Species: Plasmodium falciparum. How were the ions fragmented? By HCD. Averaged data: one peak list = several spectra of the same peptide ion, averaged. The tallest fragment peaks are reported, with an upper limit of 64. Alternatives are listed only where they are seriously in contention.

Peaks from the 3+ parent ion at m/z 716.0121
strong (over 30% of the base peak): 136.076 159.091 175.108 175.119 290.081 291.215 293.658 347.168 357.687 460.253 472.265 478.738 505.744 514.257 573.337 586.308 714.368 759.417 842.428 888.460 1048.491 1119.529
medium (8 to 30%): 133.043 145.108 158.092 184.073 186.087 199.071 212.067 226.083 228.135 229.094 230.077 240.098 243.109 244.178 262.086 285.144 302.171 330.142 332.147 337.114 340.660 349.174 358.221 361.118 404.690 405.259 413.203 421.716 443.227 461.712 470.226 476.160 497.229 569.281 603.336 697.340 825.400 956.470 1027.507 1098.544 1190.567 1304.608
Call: [+144.1021]-VNNNQQNAAC[+57.0215]EWLLGDR (99%)
Modified residues: an iTRAQ 4-plex tag on the N-terminus and carbamidomethylation on C10
Chemical formula: C86[13C]3H140N29[15N]O30S
Explained intensity: 65%
Cleavages seen: 15 of 16
Fragment annotation:
133.043  imm. C(cam)
145.108  cleaved tag
158.092  y1-NH3
159.091  imm. W
175.119  y1
186.087  int NA
229.094  int NN
243.109  int NQ
244.178  b1
262.086  int C[+57.0215]E-CO
290.081  int C[+57.0215]E
330.142  y3-NH3
347.168  y3
358.221  b2
361.118  int AC[+57.0215]E
443.227  y4-NH3
460.253  y4
472.265  b3
476.160  int C[+57.0215]EW
569.281  b4-NH3
573.337  y5
586.308  b4
697.340  b5-NH3
714.368  b5
759.417  y6
825.400  b6-NH3
842.428  b6
888.460  y7
956.470  b7
1027.507  b8
1048.491  y8
1098.544  b9
1119.529  y9
1190.567  y10
1304.608  y11